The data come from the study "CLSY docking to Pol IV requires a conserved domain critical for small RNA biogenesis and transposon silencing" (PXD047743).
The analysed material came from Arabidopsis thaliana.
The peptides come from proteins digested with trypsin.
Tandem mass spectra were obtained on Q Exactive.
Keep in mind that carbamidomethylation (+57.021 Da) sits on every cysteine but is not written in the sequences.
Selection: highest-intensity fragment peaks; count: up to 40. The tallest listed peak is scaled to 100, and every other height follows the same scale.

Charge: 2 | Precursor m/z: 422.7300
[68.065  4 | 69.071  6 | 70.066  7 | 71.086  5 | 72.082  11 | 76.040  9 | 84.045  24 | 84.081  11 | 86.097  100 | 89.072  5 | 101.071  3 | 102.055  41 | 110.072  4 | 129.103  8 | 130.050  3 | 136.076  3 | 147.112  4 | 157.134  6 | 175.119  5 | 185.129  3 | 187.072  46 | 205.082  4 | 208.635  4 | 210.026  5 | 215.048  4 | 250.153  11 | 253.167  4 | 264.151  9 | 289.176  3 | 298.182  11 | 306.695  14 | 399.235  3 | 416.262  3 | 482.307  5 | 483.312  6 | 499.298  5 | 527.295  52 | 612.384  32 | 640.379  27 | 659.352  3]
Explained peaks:
y1+	76.04
immonium E-H2O	84.05
immonium L/I	86.10
immonium Q	101.07
immonium E	102.06
y2-H2O+	187.07
y2+	205.08
b2-NH3+	253.17
b4++	264.15
b3+	399.24
a4+	499.30
b4+	527.30
a5+	612.38
b5+	640.38
Sequence: LREQIEG
Reliability: 90%
Runners-up: none in contention
Theoretical neutral mass: 843.4450 Da | Matched intensity: 70% | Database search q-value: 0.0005 | Protein match: Large ribosomal subunit protein eL43y (RPL37AC, Q8RXU5) | Protein's organism: Arabidopsis thaliana | Precursor neutral mass: 843.445 Da | Order not fixed by the main ion series: L1-E3